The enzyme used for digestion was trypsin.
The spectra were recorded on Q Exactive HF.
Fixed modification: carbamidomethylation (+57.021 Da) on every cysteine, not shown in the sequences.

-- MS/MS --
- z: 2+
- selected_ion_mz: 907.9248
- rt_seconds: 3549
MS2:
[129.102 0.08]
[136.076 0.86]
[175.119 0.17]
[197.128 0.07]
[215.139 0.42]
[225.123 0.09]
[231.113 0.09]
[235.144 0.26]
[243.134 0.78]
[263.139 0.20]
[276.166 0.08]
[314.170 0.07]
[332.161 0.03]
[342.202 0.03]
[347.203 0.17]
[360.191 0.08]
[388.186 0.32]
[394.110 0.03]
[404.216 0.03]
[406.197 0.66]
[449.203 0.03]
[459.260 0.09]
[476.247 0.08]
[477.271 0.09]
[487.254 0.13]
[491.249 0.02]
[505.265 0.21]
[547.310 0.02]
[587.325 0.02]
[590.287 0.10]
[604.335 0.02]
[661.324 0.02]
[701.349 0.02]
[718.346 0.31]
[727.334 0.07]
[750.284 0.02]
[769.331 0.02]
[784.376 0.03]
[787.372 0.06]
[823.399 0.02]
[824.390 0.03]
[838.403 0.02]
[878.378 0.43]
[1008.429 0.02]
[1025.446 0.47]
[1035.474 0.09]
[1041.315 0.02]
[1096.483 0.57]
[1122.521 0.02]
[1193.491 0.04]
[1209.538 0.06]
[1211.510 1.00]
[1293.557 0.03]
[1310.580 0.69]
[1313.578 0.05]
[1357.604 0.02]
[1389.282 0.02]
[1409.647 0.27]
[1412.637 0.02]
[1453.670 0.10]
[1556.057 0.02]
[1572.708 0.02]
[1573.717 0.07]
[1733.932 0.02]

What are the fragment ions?
136.076 [imm. Y]; 175.119 [y1]; 215.139 [a2]; 225.123 [b2-H2O]; 235.144 [internal YV-CO]; 243.134 [b2]; 263.139 [internal YV]; 276.166 [y2]; 314.170 [internal VVD]; 347.203 [y3]; 388.186 [b3-H2O]; 406.197 [b3]; 476.247 [y4]; 477.271 [a4]; 487.254 [b4-H2O]; 505.265 [b4]; 590.287 [y5]; 604.335 [b5]; 661.324 [y6]; 701.349 [b6-H2O]; 718.346 [y7]; 878.378 [y8]; 1025.446 [y9]; 1096.483 [y10]; 1193.491 [y11-H2O]; 1211.510 [y11]; 1293.557 [y12-NH3]; 1310.580 [y12]; 1409.647 [y13]; 1572.708 [y14]

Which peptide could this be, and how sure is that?
ELYVVDAFCGANEATR - 99%

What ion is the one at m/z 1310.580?
The peak at m/z 1310.580 is y12: the last 12 residues (VDAFCGANEATR), charge 1+.

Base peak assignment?
Identity of m/z 1211.510: y11 - the last 11 residues (DAFCGANEATR), charge 1+.

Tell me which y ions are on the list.
y1, y2, y3, y4, y5, y6, y7, y8, y9, y10, y11, y12, y13 and y14.

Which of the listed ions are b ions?
b2, b3, b4 and b5.